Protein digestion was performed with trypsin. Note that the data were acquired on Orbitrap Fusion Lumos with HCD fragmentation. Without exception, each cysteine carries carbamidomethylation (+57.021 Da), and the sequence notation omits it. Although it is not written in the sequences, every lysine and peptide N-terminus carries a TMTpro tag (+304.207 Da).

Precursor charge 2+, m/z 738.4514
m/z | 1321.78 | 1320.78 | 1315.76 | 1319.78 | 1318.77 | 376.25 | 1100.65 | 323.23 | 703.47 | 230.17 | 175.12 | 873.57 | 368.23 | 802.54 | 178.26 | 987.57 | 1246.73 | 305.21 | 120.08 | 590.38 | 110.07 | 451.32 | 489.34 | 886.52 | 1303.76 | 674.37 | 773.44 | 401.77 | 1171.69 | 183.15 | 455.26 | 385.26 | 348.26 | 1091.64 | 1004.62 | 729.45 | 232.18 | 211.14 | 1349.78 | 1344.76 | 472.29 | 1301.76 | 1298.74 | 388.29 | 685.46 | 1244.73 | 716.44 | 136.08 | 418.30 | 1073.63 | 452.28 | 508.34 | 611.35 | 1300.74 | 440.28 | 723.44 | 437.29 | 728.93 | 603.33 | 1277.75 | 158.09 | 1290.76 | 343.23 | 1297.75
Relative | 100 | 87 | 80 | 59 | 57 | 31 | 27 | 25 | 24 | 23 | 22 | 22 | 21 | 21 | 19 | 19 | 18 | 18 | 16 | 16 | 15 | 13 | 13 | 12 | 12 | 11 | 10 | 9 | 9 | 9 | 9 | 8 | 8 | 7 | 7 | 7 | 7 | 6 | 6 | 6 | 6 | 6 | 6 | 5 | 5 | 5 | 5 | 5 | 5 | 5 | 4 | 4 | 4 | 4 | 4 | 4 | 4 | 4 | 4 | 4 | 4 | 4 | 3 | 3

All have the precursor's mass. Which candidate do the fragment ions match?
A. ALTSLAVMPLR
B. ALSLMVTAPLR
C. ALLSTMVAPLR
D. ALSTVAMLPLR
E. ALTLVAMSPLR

The answer is E.

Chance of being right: 99%
Peak identities: 175.12 -> y1, 385.26 -> y3, 472.29 -> y4, 603.33 -> y5, 674.37 -> y6, 773.44 -> y7, 886.52 -> y8, 987.57 -> y9, 1100.65 -> y10, 376.25 -> b1, 489.34 -> b2, 590.38 -> b3, 703.47 -> b4, 802.54 -> b5, 873.57 -> b6, 1004.62 -> b7, 1091.64 -> b8, 158.09 -> y1-17, 368.23 -> y3-17, 455.26 -> y4-17, 685.46 -> b4-18, 1073.63 -> b8-18, 348.26 -> a1, 729.45 -> parent-18(2+), 305.21 -> cleaved tag